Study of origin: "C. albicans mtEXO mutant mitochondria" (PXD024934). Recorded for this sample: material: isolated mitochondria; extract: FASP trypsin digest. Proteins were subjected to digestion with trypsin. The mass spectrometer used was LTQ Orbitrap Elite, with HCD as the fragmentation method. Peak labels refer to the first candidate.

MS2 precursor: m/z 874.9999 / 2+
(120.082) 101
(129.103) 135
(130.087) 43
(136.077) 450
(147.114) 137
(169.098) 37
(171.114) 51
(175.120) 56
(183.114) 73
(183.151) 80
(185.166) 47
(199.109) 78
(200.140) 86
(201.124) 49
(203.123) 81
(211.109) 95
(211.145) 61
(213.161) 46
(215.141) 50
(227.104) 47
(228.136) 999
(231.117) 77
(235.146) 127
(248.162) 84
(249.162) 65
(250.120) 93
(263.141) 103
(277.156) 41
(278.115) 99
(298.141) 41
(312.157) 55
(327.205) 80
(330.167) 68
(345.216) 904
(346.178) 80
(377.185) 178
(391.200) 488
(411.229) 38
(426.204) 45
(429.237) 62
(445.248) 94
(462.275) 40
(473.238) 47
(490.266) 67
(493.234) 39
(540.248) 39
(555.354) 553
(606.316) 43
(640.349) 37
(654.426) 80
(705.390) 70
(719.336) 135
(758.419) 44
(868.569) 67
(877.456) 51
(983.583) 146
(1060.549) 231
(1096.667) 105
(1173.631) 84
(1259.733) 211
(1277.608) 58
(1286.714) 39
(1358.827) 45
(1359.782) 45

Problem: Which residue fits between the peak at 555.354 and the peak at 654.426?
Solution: The interval measures 99.072 and matches valine (V), residue mass 99.068.

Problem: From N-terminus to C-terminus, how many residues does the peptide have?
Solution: 15 residues in total.

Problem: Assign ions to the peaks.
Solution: 228.136 b2+, 345.216 y3+, 555.354 y5+, 391.200 b3+, 136.077 Y immonium, 1259.733 y11+, 377.185 internal NYV, 983.583 y9+, 147.114 y1+, 129.103 y1-H2O+, 235.146 internal YV-CO, 1096.667 y10+, 263.141 internal YV, 278.115 internal NY, 211.109 b2-NH3+, 250.120 internal NY-CO, 200.140 a2+, 248.162 y2+, 183.151 internal PI-CO, 327.205 y3-H2O+, 654.426 y6+, 199.109 internal PT, 330.167 internal IDT, 490.266 b4+, 249.162 internal YI-CO, 429.237 internal DTLV, 211.145 internal PI, 312.157 internal IDT-H2O, 171.114 internal PT-CO, 215.141 internal TL, 185.166 internal LV-CO, 473.238 b4-NH3+, 213.161 internal LV, 426.204 internal YVY, 130.087 y1-NH3+, 277.156 internal YI, 462.275 a4+, 493.234 internal YIDT, 540.248 internal NYVY

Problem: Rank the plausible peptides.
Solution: INYVYIDTLVPIPTK
Estimated probability: 99%